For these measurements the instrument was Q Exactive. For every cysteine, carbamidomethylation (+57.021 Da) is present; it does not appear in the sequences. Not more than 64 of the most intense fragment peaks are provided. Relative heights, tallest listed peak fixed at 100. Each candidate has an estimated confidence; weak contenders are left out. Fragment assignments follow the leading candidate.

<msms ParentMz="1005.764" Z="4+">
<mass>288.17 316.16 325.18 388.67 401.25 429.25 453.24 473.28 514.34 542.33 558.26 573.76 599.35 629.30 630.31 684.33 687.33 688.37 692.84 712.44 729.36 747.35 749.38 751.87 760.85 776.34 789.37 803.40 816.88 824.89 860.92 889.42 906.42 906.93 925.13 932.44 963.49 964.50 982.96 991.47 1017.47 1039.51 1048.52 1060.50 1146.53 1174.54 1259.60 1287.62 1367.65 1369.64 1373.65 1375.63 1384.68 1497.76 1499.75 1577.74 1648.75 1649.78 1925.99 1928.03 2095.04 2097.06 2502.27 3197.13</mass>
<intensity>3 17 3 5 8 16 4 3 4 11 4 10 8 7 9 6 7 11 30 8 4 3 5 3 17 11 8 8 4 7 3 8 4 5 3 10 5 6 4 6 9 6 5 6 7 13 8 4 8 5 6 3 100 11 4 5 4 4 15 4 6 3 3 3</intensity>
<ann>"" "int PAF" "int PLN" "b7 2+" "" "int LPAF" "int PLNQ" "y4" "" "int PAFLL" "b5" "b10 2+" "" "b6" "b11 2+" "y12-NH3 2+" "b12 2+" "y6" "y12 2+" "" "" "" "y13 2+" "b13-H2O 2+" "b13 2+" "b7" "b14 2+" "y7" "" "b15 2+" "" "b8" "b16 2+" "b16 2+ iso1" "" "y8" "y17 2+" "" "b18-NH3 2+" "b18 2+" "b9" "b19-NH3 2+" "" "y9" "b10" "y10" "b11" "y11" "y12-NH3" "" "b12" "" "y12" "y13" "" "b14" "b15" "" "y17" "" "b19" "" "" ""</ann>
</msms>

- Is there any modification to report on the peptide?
  Yes, report oxidation on M7.

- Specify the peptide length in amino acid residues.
  A total of 36 residues.

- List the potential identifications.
  1. RNSEAAM[+15.9949]LQELNFGAYLGLPAFLLPLNQEDNTNLAR (prob. 0.99)

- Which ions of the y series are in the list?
  y4, y6, y7, y8, y9, y10, y11, y12, y13 and y17.

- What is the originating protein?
  Protein arginine N-methyltransferase 5 (PRMT5, O14744), residues 101 to 136.

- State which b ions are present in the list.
  b5, b6, b7, b8, b9, b10, b11, b12, b13, b14, b15, b16, b18 and b19.

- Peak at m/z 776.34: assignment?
  m/z 776.34 is identified as b7, representing the first 7 residues (RNSEAAM), charge 1+.